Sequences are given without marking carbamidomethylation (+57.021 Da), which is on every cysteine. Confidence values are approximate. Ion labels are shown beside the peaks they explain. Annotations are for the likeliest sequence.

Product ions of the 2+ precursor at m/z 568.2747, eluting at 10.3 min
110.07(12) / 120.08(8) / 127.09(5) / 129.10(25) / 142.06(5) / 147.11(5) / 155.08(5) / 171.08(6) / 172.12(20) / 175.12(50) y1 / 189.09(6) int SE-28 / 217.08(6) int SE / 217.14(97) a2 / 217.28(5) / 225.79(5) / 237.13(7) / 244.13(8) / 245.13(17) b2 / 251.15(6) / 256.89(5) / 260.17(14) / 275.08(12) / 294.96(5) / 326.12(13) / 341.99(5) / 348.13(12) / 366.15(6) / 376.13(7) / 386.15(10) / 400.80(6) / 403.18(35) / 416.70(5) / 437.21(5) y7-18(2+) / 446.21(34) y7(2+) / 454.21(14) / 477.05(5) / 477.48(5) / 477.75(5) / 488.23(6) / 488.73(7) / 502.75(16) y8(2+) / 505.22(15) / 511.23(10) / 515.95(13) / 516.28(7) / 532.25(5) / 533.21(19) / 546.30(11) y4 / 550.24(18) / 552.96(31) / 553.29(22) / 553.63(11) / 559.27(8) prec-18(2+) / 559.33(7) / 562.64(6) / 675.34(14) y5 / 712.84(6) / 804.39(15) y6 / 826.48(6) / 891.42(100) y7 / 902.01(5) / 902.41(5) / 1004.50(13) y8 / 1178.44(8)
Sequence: MLSEENKER
Assignment confidence: 99%
Formula: C45H78N14O18S | Monoisotopic mass: 1134.5339 Da | Mass error: +0.8 ppm | Share of listed intensity explained: 44% | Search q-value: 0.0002 | Taxon: Phaffia rhodozyma | Order not shown by the fragments: N6-E8

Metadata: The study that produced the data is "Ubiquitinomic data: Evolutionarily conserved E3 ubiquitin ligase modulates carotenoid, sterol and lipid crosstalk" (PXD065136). Material from Phaffia rhodozyma was analysed. Conditions of this sample: strain: CBS 6938; material: cells; time: 12 h culture; extract: K-ε-GG ubiquitin remnant peptide enrichment. Proteins were subjected to digestion with trypsin. Data were collected with HCD fragmentation on Q Exactive HF-X.